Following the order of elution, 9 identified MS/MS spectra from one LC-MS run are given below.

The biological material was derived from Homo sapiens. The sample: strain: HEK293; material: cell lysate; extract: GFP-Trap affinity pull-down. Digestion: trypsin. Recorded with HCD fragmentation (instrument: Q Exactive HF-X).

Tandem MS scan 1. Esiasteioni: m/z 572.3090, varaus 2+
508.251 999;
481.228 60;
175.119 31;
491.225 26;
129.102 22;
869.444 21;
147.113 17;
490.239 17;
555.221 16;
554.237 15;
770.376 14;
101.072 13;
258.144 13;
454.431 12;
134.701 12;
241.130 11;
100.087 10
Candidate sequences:
- ASGRTPEAVQK (prob. 0.90)
Ions assigned:
  147.113 y1
  770.376 b8
  869.444 b9
  129.102 y1-H2O
  258.144 y2-NH3
  101.072 imm. Q

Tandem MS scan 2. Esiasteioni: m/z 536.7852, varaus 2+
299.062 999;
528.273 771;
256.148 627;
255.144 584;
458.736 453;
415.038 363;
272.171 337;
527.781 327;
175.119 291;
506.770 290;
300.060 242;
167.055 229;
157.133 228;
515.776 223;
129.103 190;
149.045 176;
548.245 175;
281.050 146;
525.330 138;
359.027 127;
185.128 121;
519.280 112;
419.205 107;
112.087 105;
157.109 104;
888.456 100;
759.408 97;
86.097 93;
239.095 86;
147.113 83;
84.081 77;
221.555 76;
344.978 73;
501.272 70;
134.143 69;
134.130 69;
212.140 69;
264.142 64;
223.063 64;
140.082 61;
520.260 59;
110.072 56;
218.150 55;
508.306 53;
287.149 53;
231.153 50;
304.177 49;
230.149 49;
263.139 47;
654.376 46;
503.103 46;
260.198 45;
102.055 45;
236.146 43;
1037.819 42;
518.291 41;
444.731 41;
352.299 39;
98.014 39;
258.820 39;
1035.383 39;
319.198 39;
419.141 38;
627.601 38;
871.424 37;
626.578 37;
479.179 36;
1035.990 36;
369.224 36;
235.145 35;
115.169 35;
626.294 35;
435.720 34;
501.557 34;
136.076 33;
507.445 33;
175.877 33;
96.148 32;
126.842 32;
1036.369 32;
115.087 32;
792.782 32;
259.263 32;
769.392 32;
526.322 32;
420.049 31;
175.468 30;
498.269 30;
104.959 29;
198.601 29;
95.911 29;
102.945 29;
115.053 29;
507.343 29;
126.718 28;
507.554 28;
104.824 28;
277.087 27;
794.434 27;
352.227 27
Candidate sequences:
- FRDEPRPR (prob. 0.99)
Ions assigned:
  175.119 y1
  272.171 y2
  525.330 y4
  654.376 y5
  769.392 y6
  304.177 b2
  419.205 b3
  548.245 b4
  157.109 y1-H2O
  255.144 y2-NH3
  508.306 y4-NH3
  287.149 b2-NH3
  527.781 parent-H2O++
  528.273 parent-NH3++
  102.055 imm. E
  112.087 imm. R-NH3

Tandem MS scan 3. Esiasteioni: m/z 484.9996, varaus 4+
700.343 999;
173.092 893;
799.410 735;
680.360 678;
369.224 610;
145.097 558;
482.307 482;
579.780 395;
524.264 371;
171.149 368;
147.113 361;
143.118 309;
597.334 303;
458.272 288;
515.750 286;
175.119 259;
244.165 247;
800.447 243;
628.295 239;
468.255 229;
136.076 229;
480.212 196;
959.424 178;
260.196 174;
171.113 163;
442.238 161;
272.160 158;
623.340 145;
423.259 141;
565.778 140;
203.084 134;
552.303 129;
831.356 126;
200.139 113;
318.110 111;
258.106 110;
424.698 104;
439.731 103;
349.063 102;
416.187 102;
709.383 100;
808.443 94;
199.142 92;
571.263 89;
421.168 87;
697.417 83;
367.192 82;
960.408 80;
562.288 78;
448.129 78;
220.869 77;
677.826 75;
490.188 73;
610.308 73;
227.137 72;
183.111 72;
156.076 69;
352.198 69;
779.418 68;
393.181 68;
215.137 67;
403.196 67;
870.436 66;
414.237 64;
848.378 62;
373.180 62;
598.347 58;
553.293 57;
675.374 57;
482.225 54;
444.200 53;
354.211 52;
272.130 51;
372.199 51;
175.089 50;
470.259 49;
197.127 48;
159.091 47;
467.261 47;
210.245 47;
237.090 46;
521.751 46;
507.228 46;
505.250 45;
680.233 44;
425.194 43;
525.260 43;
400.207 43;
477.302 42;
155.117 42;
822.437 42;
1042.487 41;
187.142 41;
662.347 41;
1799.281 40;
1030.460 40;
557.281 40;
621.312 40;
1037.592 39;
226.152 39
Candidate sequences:
- KAPGFEREDQVGAEYLK (prob. 0.99)
Ions assigned:
  147.113 y1
  260.196 y2
  423.259 y3
  552.303 y4
  623.340 y5
  680.360 y6
  779.418 y7
  200.139 b2
  354.211 b4
  515.750 b9++
  579.780 b10++
  662.347 y6-H2O
  183.111 b2-NH3
  571.263 b10-NH3++
  136.076 imm. Y

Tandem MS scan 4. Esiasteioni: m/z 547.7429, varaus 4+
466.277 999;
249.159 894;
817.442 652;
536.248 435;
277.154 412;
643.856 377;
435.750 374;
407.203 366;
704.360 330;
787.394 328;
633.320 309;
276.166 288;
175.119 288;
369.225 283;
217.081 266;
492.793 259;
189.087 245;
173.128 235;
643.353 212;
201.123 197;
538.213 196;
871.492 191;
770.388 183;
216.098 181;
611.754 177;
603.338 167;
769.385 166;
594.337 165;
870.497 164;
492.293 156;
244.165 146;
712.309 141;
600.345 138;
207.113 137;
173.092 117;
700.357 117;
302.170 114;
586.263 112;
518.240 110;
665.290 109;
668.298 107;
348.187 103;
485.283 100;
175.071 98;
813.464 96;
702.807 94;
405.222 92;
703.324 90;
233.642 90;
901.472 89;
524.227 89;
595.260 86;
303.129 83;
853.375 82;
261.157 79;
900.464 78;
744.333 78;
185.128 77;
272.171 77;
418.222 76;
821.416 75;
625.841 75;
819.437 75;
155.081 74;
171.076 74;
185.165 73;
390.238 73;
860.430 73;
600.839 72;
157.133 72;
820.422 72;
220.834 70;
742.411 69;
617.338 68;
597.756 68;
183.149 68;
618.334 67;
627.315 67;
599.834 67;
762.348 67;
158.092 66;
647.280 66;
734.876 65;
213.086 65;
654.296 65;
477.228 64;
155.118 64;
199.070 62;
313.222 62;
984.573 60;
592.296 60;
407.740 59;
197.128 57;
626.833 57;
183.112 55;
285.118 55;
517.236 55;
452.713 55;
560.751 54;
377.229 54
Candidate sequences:
- SEEDGKEYHFISTEEMTR (prob. 0.99)
Ions assigned:
  175.119 y1
  276.166 y2
  407.203 y3
  536.248 y4
  665.290 y5
  853.375 y7
  217.081 b2
  611.754 b10++
  668.298 b11++
  158.092 y1-NH3
  518.240 y4-H2O
  647.280 y5-H2O
  199.070 b2-H2O
  702.807 b12-H2O++
  189.087 a2
  302.170 int. IST
Likely interfering peptide: KLASQGDSISSQLGPIHPPPR (4+), giving y2 272.171, b3 313.222, y3 369.225, y4 466.277, y5 603.338, b7 700.357, b8 787.394, y8 870.497

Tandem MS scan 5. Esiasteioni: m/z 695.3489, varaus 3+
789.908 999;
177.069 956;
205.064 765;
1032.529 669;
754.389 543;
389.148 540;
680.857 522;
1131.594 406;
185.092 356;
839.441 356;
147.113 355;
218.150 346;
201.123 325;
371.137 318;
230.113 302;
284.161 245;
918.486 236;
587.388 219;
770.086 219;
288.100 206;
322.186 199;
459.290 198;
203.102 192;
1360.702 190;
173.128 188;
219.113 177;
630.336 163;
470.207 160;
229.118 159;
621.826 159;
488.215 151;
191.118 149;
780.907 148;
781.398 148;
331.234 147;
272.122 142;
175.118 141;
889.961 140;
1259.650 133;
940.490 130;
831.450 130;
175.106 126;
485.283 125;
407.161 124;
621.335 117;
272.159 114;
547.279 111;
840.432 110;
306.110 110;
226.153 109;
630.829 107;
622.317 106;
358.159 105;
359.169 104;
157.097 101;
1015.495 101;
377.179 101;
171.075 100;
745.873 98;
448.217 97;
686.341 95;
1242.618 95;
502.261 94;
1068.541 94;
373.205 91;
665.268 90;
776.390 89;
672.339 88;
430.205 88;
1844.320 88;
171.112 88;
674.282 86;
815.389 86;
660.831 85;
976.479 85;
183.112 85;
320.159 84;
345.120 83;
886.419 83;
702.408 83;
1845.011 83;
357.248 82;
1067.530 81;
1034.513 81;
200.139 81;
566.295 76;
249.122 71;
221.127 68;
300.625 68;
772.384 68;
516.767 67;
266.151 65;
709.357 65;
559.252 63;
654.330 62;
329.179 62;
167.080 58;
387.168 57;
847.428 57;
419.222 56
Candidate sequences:
- TCTTVAFTQVNSEDKGALAK (prob. 0.99)
Ions assigned:
  147.113 y1
  218.150 y2
  331.234 y3
  459.290 y5
  587.388 y6
  702.408 y7
  831.450 y8
  918.486 y9
  1032.529 y10
  516.767 y10++
  1131.594 y11
  566.295 y11++
  1259.650 y12
  630.336 y12++
  1360.702 y13
  680.857 y13++
  754.389 y14++
  789.908 y15++
  839.441 y16++
  889.961 y17++
  940.490 y18++
  205.064 b2
  306.110 b3
  407.161 b4
  200.139 y2-H2O
  201.123 y2-NH3
  1015.495 y10-NH3
  1242.618 y12-NH3
  621.335 y12-H2O++
  621.826 y12-NH3++
  672.339 y13-NH3++
  745.873 y14-NH3++
  780.907 y15-H2O++
  781.398 y15-NH3++
  288.100 b3-H2O
  389.148 b4-H2O
  488.215 b5-H2O
  559.252 b6-H2O
  177.069 a2
  171.112 int. VA
  175.106 int. TT-CO
  185.092 int. TT-H2O
  191.118 int. AF-CO
  203.102 int. TT
  219.113 int. AF
  221.127 int. FT-CO
  230.113 int. TQ
  249.122 int. FT
  272.159 int. TVA
  320.159 int. AFT
  329.179 int. TQV
  359.169 int. FTQ-H2O
  373.205 int. TTVA
  377.179 int. FTQ
  448.217 int. AFTQ

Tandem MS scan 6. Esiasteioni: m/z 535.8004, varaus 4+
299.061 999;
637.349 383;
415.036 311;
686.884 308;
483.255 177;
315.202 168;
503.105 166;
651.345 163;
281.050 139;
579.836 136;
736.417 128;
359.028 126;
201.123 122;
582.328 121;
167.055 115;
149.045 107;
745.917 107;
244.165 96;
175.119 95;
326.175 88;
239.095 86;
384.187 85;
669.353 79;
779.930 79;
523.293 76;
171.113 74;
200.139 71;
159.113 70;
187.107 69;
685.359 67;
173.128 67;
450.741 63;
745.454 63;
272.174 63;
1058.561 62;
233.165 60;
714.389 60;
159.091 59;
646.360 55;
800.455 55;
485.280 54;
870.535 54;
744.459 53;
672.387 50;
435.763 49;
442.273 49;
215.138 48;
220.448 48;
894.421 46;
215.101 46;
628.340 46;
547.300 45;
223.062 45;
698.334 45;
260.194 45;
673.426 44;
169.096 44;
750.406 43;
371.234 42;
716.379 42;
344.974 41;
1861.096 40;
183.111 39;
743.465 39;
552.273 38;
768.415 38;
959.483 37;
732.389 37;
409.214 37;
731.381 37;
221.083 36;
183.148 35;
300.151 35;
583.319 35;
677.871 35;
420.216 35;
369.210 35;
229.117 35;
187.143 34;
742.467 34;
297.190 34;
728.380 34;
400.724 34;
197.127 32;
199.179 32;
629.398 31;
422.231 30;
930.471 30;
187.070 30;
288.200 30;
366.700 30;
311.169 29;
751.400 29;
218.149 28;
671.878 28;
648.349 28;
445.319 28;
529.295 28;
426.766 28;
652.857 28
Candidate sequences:
- VPTANVSVVDLTCRLEKPAK (prob. 0.99)
Ions assigned:
  218.149 y2
  315.202 y3
  523.293 y9++
  579.836 y10++
  637.349 y11++
  686.884 y12++
  736.417 y13++
  779.930 y14++
  197.127 b2
  369.210 b4
  483.255 b5
  582.328 b6
  669.353 b7
  768.415 b8
  728.380 b14++
  200.139 y2-H2O
  201.123 y2-NH3
  297.190 y3-H2O
  628.340 y11-H2O++
  677.871 y12-H2O++
  651.345 b7-H2O
  750.406 b8-H2O
  751.400 b8-NH3
  384.187 int. PTAN

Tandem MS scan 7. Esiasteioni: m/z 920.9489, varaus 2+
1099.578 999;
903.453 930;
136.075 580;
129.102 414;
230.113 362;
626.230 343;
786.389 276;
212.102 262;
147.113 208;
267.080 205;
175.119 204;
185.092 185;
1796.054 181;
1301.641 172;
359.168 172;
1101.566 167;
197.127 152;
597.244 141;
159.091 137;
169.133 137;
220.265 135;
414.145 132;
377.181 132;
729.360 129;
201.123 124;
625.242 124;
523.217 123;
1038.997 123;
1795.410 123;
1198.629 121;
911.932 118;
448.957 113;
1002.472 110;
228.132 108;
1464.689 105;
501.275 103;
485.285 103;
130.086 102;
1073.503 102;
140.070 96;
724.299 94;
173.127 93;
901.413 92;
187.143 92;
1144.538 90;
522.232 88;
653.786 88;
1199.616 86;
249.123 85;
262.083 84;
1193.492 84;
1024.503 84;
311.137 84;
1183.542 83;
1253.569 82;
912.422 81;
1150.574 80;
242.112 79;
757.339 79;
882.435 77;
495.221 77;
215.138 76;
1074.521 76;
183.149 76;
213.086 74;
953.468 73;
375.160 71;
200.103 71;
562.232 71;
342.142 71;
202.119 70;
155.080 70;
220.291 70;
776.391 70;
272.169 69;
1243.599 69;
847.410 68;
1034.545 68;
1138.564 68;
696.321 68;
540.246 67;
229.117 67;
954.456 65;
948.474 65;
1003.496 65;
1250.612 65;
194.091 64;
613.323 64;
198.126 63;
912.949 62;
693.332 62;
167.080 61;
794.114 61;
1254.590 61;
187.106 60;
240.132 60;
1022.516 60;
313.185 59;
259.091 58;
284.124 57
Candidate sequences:
- QTFYCVPVPGESTWVK (prob. 0.90)
Ions assigned:
  147.113 y1
  903.453 y8
  1099.578 y10
  1198.629 y11
  1301.641 y12
  230.113 b2
  377.181 b3
  540.246 b4
  129.102 y1-H2O
  130.086 y1-NH3
  212.102 b2-H2O
  213.086 b2-NH3
  359.168 b3-H2O
  522.232 b4-H2O
  523.217 b4-NH3
  625.242 b5-H2O
  626.230 b5-NH3
  202.119 a2
  911.932 parent-H2O++
  155.080 int. PG
  169.133 int. VP-CO
  197.127 int. VP
  249.123 int. TF
  267.080 int. YC
  284.124 int. PGE
  311.137 int. FY
  414.145 int. FYC
  136.075 imm. Y
  159.091 imm. W

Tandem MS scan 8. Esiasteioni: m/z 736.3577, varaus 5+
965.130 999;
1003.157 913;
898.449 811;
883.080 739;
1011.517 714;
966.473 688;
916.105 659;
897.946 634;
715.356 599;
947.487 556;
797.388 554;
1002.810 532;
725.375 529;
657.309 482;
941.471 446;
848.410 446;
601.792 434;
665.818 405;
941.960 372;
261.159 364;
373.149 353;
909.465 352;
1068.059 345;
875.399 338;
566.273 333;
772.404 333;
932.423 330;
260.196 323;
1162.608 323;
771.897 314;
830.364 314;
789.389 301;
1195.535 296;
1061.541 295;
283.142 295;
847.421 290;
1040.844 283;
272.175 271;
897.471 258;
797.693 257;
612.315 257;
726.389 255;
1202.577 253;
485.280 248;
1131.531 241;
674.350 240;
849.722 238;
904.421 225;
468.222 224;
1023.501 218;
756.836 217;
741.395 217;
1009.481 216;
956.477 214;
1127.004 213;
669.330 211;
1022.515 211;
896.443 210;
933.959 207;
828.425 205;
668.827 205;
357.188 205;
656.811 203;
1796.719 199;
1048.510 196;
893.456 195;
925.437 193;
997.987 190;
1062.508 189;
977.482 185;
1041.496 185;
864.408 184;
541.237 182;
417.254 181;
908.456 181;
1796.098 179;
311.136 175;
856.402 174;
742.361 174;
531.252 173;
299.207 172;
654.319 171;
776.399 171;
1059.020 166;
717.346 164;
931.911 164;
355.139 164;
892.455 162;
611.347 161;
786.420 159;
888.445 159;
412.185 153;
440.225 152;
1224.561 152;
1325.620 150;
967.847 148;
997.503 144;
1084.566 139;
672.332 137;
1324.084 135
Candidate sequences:
- SVEGWILFVTGVHEEATEEDIHDKFAEYGEIK (prob. 0.90)
Ions assigned:
  260.196 y2
  956.477 y8
  1084.566 y9
  668.827 y11++
  725.375 y12++
  847.421 y14++
  997.987 y17++
  1062.508 y18++
  1127.004 y19++
  1195.535 y20++
  883.080 y23+++
  916.105 y24+++
  965.130 y25+++
  1002.810 y26+++
  672.332 b6
  541.237 b5-H2O
  654.319 b6-H2O
  1048.510 b19-H2O++
  355.139 int. EGW-H2O
  373.149 int. EGW
  669.330 y11++ isotope

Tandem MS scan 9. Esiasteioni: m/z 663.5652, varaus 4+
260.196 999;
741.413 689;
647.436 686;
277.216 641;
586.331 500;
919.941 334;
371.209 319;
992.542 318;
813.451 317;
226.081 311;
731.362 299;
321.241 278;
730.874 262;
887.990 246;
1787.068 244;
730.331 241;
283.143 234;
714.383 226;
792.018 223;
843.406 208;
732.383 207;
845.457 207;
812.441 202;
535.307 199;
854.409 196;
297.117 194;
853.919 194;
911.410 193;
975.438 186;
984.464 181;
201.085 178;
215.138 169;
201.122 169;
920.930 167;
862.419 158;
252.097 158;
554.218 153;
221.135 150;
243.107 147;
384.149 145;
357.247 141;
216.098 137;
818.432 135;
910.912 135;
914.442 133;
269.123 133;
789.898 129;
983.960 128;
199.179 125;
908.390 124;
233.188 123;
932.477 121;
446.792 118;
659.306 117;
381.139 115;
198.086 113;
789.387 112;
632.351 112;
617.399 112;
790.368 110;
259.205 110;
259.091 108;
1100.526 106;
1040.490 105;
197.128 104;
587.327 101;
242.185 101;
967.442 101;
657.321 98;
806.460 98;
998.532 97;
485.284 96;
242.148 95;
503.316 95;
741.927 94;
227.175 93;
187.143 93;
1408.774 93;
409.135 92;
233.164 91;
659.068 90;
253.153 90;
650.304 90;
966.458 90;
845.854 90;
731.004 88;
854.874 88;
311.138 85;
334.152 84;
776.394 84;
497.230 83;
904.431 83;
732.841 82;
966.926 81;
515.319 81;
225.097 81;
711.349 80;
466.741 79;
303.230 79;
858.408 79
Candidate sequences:
- QNAEELQDFMRDLENWEKDIK (prob. 0.90)
Ions assigned:
  260.196 y2
  503.316 y4
  632.351 y5
  818.432 y6
  932.477 y7
  466.741 y7++
  862.419 y13++
  919.941 y14++
  983.960 y15++
  1040.490 y16++
  243.107 b2
  242.185 y2-H2O
  911.410 y14-NH3++
  975.438 y15-NH3++
  225.097 b2-H2O
  226.081 b2-NH3
  297.117 b3-NH3
  554.218 b5-H2O
  908.390 b15-H2O++
  659.306 parent-NH3++++
  984.464 y15++ isotope
Likely interfering peptide: KEDLVFIFWAPESAPLK (3+), giving y3 357.247, b6 732.383, y8 812.441, b8 992.542